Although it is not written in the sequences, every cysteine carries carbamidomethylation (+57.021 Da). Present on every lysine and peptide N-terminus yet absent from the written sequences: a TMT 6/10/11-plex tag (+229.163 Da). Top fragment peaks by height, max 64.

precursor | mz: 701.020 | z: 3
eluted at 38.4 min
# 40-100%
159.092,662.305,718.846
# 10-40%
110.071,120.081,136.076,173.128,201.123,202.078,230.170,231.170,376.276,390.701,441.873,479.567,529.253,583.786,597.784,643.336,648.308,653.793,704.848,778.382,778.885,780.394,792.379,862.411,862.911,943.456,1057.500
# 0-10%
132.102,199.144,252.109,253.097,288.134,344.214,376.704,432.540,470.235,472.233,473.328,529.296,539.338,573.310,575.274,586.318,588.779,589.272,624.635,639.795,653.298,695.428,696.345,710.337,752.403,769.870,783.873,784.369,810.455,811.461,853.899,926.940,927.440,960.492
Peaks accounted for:
662.305  b(10)^2
718.846  b(11)^2
159.092  immonium W
597.784  b(9)^2
792.379  b(12)^2
230.170  tag ion
110.071  immonium H
120.081  immonium F
173.128  TV-CO internal
529.253  b(8)^2
1057.500  b(8)
780.394  b(6)
643.336  b(5)
653.793  b(10)-NH3^2
231.170  y(2)
136.076  immonium Y
201.123  TV internal
943.456  b(7)
390.701  b(6)^2
710.337  b(11)-NH3^2
132.102  y(1)
589.272  b(9)-NH3^2
927.440  b(14)-NH3^2
784.369  b(12)-NH3^2 13C
752.403  a(6)
472.233  b(7)^2
926.940  b(14)-H2O^2
783.873  b(12)-NH3^2
586.318  b(4)
529.296  b(3)
288.134  WT internal
344.214  b(1)
588.779  b(9)-H2O^2
653.298  b(10)-H2O^2
252.109  NH internal
Peptide call: NNAGGHYNHELFWTVL
Estimated probability: 0.99
PTMs: only the fixed ones; Share of listed intensity explained: 66%; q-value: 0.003; Neutral mass: 2100.038 Da; Order taken from the database: N2-A3, W13-T14

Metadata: Taxon: Chryseobacterium sp. P567. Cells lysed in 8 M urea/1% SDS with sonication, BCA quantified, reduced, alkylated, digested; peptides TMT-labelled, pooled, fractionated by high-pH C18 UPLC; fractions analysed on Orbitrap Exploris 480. The proteins had been digested by trypsin. Which instrument and fragmentation? Orbitrap Exploris 480 and HCD.